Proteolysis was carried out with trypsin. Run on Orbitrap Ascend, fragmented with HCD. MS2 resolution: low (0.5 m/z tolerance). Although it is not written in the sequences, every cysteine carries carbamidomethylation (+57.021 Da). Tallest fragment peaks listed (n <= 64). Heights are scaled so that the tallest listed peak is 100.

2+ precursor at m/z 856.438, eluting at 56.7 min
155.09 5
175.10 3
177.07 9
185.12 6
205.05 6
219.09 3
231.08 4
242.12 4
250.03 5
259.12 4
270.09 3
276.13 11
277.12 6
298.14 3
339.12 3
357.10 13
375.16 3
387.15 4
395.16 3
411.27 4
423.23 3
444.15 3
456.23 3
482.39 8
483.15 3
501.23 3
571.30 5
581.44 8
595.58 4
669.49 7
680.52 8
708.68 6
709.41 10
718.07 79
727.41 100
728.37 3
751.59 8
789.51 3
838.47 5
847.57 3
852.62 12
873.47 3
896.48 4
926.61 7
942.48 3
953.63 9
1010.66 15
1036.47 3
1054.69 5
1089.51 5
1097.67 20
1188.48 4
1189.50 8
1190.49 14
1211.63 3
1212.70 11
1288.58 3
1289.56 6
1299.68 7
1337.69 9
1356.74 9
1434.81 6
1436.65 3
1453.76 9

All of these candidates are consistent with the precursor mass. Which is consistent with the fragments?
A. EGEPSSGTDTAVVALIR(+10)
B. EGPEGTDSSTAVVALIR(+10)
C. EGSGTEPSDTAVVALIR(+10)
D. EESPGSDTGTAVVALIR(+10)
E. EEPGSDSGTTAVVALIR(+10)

E, that is, EEPGSDSGTTAVVALIR(+10).

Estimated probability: 99%
Peak annotations: {"y1": 185.12, "a2": 231.08, "b2-NH3": 242.12, "b2": 259.12, "y2": 298.14, "b3-NH3": 339.12, "b4-H2O": 395.16, "y3": 411.27, "y4": 482.39, "y5": 581.44, "y6": 680.52, "y15 2+": 727.41, "y7": 751.59, "precursor-H2O 2+": 847.57, "y8": 852.62, "y9": 953.63, "y10": 1010.66, "y11": 1097.67, "y12": 1212.70, "y13": 1299.68, "y14": 1356.74, "y15": 1453.76}